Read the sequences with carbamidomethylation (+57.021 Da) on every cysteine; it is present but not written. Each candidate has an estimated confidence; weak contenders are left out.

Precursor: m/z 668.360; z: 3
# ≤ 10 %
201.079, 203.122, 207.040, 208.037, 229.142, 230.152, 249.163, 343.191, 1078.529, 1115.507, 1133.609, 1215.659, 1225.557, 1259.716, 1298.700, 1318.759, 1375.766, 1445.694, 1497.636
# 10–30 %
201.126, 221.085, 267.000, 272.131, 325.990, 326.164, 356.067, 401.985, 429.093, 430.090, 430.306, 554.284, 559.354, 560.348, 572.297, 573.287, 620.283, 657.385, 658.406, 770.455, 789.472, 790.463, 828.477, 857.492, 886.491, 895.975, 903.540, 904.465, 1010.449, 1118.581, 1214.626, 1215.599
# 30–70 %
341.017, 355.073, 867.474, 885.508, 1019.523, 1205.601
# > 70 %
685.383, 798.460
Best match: RWQTLLSVDDMVEALVK
Posterior probability: 99%
Not ruled out: none close
Calculated monoisotopic mass: 2002.0557 Da; Bonds covered: 11 of 16; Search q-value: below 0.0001
Assignments:
m/z 201.13: internal LS
m/z 326.16: b2-17
m/z 343.19: b2
m/z 430.31: y4
m/z 554.28: b4-18
m/z 559.35: y5
m/z 572.30: b4
m/z 657.39: a5
m/z 658.41: y6
m/z 685.38: b5
m/z 789.47: y7
m/z 798.46: b6
m/z 867.47: b7-18
m/z 885.51: b7
m/z 886.49: y8-18
m/z 904.47: y8
m/z 1019.52: y9
m/z 1118.58: y10
m/z 1205.60: y11
m/z 1214.63: b10

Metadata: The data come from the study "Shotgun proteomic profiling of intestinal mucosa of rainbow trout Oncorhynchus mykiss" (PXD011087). Biological source: Oncorhynchus mykiss. Proteins were proteolysed with trypsin. Measured on TripleTOF 5600.